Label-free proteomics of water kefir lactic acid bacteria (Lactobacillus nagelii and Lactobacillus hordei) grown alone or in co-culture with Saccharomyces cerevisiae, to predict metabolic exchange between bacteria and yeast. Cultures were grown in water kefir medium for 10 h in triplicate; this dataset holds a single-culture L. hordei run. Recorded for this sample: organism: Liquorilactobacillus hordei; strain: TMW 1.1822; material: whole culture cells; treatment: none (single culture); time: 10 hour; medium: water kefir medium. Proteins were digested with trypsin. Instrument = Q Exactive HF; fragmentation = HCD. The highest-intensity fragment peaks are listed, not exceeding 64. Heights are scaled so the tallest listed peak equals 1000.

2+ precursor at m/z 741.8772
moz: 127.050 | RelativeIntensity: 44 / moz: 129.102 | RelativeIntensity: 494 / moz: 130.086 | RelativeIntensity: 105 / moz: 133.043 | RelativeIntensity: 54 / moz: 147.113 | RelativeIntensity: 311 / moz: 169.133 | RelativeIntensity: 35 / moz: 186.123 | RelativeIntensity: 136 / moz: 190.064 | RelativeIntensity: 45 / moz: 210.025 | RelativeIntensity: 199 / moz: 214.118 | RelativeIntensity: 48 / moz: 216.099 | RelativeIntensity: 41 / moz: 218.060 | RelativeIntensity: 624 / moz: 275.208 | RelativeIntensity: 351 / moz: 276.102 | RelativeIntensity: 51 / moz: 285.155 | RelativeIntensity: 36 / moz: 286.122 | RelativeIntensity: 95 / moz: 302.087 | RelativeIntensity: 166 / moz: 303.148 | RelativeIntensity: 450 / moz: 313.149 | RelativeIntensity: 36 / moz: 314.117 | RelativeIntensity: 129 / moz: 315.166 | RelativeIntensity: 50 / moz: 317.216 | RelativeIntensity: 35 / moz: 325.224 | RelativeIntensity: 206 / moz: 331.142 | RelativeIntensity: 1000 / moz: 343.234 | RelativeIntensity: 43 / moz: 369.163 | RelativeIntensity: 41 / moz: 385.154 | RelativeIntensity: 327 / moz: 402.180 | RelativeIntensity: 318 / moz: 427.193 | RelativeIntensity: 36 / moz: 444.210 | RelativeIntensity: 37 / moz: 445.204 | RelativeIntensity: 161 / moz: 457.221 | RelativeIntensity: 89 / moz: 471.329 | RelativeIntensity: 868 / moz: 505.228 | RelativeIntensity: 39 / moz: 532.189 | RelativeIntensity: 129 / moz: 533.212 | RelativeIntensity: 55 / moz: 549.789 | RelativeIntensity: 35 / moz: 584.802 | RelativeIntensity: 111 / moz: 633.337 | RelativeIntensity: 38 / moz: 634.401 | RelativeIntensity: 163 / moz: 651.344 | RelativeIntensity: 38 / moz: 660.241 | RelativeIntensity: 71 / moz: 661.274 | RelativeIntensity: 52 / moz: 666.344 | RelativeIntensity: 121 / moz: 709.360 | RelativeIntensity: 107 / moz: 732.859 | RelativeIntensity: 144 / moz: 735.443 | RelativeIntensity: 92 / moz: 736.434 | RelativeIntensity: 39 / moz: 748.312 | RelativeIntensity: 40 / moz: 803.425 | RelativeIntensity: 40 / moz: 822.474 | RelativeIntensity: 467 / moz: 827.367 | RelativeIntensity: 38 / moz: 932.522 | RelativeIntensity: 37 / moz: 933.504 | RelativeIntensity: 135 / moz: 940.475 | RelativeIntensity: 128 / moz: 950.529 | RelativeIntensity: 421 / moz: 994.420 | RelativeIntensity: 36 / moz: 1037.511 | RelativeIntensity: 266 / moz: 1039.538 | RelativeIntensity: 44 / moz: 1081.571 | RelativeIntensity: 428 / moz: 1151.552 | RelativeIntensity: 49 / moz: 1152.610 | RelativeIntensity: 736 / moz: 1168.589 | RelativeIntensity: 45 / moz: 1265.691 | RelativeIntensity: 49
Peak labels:
147.113 → y1+ +K
317.216 → y3+ +AV
803.425 → y8+
940.475 → y9+ +H
1039.538 → y10+ +V
1168.589 → y11+ +E
584.802 → y11++
216.099 → b3+ +SAG
315.166 → b4+ +V
444.210 → b5+ +E
129.102 → y1-H2O+
130.086 → y1-NH3+
1151.552 → y11-NH3+
Top hit: SAGVEVHGLNSDAVK
ID confidence: 90%
Calculated monoisotopic mass: 1481.7474 Da
Explained intensity: 14%
Cleavages seen: 7 of 14
Source protein: Arsenate reductase (Thioredoxin) (BSQ49_04250, A0A3S6QNN1)
Observed mass: 1481.740 Da